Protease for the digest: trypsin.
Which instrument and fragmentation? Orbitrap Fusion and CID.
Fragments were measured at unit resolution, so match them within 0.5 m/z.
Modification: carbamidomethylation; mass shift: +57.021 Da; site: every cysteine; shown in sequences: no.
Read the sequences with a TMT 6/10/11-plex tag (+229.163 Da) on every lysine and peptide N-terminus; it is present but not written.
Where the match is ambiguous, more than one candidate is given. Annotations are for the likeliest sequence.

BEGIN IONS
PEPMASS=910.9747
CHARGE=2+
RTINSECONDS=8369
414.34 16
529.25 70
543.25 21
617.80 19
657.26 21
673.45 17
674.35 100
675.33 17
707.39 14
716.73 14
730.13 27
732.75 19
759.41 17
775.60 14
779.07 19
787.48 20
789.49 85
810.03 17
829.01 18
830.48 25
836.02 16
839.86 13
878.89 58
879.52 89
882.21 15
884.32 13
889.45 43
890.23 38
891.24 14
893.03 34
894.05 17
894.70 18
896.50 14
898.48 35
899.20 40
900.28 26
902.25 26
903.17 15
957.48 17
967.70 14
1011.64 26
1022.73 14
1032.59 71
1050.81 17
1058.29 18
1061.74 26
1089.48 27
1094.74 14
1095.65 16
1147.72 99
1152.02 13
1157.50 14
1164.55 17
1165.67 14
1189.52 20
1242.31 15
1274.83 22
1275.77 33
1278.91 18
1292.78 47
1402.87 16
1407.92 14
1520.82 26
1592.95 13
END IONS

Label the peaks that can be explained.
414.34 b2 | 529.25 b3 | 543.25 y5 | 657.26 b4 | 674.35 y6 | 675.33 y6 M+1 | 789.49 y7 | 902.25 parent-18(2+) | 1032.59 b7 | 1147.72 b8 | 1164.55 y10 | 1165.67 y10 M+1 | 1292.78 y11 | 1407.92 y12 | 1520.82 y13

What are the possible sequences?
AIDQLFDDMGPTLR (confidence 99%)

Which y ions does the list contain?
y5, y6, y7, y10, y11, y12 and y13.